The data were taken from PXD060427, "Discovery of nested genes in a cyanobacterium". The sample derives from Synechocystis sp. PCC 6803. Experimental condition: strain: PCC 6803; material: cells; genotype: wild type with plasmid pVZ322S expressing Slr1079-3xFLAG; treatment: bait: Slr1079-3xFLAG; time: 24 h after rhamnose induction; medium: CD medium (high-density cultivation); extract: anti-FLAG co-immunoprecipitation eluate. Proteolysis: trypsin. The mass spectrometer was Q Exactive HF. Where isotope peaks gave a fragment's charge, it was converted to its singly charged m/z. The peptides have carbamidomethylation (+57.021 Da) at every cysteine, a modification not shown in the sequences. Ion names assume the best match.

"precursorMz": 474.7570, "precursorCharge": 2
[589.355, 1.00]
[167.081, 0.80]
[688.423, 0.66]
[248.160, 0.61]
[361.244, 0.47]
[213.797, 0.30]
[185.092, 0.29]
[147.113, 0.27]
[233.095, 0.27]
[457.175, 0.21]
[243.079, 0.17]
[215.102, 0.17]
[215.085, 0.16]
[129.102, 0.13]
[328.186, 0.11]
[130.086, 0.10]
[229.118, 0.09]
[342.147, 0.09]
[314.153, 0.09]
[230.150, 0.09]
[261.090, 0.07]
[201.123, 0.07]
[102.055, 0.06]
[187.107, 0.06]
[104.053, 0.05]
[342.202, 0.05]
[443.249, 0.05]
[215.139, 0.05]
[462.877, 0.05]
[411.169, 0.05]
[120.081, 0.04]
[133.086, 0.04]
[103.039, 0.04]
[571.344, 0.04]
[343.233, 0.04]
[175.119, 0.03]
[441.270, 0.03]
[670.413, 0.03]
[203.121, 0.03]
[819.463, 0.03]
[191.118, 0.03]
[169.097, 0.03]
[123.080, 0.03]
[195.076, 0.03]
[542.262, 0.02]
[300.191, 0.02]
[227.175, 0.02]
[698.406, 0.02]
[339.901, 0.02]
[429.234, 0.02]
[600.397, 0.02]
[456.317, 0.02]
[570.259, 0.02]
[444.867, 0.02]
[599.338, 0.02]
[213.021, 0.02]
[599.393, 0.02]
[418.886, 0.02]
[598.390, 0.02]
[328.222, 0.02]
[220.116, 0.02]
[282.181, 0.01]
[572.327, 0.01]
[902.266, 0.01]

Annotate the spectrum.
| m/z | ion |
|---|---|
| 102.055 | a1 |
| 104.053 | imm(M) |
| 129.102 | y1-H2O |
| 130.086 | y1-NH3 |
| 147.113 | y1 |
| 187.107 | internal-VD-CO |
| 201.123 | internal-DI-CO |
| 215.102 | internal-VD |
| 215.139 | internal-LT |
| 227.175 | internal-IL |
| 229.118 | internal-DI |
| 230.150 | y2-H2O |
| 233.095 | a2 |
| 243.079 | b2-H2O |
| 248.160 | y2 |
| 261.090 | b2 |
| 328.186 | internal-VDI |
| 328.222 | internal-ILT |
| 342.147 | b3-H2O |
| 342.202 | internal-DIL |
| 343.233 | y3-H2O |
| 361.244 | y3 |
| 441.270 | internal-VDIL |
| 443.249 | internal-DILT |
| 456.317 | y4-H2O |
| 457.175 | b4-H2O |
| 570.259 | b5-H2O |
| 571.344 | y5-H2O |
| 572.327 | y5-NH3 |
| 589.355 | y5 |
| 670.413 | y6-H2O |
| 688.423 | y6 |
| 819.463 | y7 |

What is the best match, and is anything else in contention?
EMVDILTK (near certain)

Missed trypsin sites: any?
Zero missed sites.

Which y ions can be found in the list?
y1, y2, y3, y5, y6 and y7.